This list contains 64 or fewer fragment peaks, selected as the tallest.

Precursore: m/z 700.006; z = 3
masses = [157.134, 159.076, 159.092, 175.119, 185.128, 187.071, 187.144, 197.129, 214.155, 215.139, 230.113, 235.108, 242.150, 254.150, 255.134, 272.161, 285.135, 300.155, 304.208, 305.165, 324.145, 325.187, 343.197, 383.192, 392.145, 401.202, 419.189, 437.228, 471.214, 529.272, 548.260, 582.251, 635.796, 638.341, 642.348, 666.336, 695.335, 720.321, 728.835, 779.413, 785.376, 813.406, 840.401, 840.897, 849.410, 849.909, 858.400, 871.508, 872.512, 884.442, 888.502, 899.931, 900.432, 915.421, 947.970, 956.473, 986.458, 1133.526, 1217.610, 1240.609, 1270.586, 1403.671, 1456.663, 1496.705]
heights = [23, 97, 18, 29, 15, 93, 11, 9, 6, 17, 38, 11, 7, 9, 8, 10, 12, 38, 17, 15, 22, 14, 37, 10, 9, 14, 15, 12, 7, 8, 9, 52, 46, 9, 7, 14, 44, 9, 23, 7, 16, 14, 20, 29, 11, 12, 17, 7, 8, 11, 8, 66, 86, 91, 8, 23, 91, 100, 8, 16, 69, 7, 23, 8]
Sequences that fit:
#1 DALTQLWHFAGYLYDER (confidence 0.99)
Elemental formula: C98H136N24O28
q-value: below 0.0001
Source protein: RNB domain-containing ribonuclease (H16_A3163, Q0K6Y3)
Protein positions: 381-397
Organism: Cupriavidus necator
Residues the ladder does not order: D1-A2, D15-E16
Assigned peaks:
| m/z | ion |
|---|---|
| 157.134 | internal AL-CO |
| 159.076 | a_2 |
| 159.092 | immonium W |
| 175.119 | y_1 |
| 185.128 | internal AL |
| 187.071 | b_2 |
| 187.144 | internal LT-CO |
| 197.129 | internal LT-H2O |
| 214.155 | internal QL-CO |
| 215.139 | internal LT |
| 230.113 | internal TQ |
| 242.150 | internal QL |
| 272.161 | a_3 |
| 285.135 | internal HF |
| 300.155 | b_3 |
| 324.145 | internal WH |
| 325.187 | internal LTQ-H2O |
| 343.197 | internal LTQ |
| 383.192 | b_4-H2O |
| 401.202 | b_4 |
| 419.189 | y_3 |
| 437.228 | internal LWH |
| 471.214 | internal WHF |
| 582.251 | y_4 |
| 635.796 | y_10++ |
| 642.348 | b_6 |
| 695.335 | y_5 |
| 720.321 | y_11-NH3++ |
| 728.835 | y_11++ |
| 785.376 | y_12++ |
| 840.897 | y_13-NH3++ |
| 849.410 | y_13++ |
| 849.909 | y_13++ 13C |
| 858.400 | y_6 |
| 899.931 | y_14++ |
| 900.432 | y_14++ 13C |
| 915.421 | y_7 |
| 956.473 | y_15++ |
| 986.458 | y_8 |
| 1133.526 | y_9 |
| 1240.609 | b_11 |
| 1270.586 | y_10 |
| 1403.671 | b_12 |
| 1456.663 | y_11 |

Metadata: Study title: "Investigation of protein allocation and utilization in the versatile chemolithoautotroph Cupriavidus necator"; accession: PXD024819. organism=Cupriavidus necator H16. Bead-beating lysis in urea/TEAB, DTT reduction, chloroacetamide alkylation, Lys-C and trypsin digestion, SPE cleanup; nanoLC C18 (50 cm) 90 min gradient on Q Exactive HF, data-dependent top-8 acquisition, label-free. Sample details: strain: H16 (DSM 428); genome: GCA_000009285.2; material: whole cells; setting: chemostat steady state; medium: minimal medium, ammonium limitation (fructose carbon source); dilution rate: 0.20 per hour. Protein cleavage by trypsin. Instrument and fragmentation method: Q Exactive HF, HCD.